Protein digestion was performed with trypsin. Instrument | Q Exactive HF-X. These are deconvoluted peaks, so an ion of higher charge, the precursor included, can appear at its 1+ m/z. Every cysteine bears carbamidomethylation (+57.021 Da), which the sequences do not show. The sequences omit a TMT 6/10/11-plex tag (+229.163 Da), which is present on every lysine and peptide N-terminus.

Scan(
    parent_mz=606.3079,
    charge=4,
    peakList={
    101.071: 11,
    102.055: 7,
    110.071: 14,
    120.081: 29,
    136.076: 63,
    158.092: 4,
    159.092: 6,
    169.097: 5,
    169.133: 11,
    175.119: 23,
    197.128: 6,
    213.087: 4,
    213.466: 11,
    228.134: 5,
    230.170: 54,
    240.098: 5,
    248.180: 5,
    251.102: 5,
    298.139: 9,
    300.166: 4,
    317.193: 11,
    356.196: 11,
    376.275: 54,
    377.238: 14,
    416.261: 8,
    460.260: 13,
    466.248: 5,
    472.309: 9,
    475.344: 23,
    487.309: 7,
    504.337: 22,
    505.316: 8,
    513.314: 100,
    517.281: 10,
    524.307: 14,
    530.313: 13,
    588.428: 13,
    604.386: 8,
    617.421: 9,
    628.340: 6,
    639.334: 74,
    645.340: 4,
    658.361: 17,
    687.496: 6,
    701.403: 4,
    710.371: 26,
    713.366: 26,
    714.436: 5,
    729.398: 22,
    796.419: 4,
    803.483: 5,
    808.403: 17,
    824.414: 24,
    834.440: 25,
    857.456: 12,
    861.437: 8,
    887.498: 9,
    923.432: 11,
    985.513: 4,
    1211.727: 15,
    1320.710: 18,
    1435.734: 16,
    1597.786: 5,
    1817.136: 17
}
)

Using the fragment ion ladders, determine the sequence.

Charge 4+ and m/z 606.3079 put the neutral mass of the precursor at 2421.202 Da.

y series from the C-terminal end, starting value H2O + H+ (19.018):
y1 175.119: +156.101 = R
y3 317.193: +142.074 = maybe A + A
y4 416.261: +99.068 = V
y5 513.314: +97.053 = P
y6 628.340: +115.026 = D
y 1320.710: +692.370 = an open gap
y 1435.734: +115.024 = D
Last y -> MH+ (whole peptide): 986.48 = an open gap

b ladder, read from the N-terminal end, beginning with a proton (1.007):
b1 377.238: +376.231 = F with the terminal +229.16
b2 524.307: +147.069 = F
b3 639.334: +115.027 = D
b4 710.371: +71.037 = A
b5 824.414: +114.043 = N

Given the precursor mass, the b ion at 824.414 and the y ion at 1435.734 break bonds that are 163.07 apart: Y

Partial sequence: FFDANYD{692.370}DPV{142.074}R.

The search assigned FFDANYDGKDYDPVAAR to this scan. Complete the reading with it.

GK(+229.16)DY accounts for the 692.370 gap (calc. 692.370).
AA accounts for the 142.074 gap (calc. 142.074).
The whole peptide comes to 2421.201 Da, against 2421.202 measured.

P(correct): 99%
Explained peaks: 175.119 y1; 317.193 y3; 416.261 y4; 513.314 y5; 628.340 y6; 1320.710 y10; 1435.734 y11; 377.238 b1; 524.307 b2; 639.334 b3; 710.371 b4; 824.414 b5; 158.092 y1-NH3; 300.166 y3-NH3; 796.419 a5; 169.133 int. PV-CO; 197.128 int. PV; 213.087 int. DP; 530.313 int. DGK; 645.340 int. DGKD; 120.081 immonium F; 136.076 immonium Y; 230.170 cleaved tag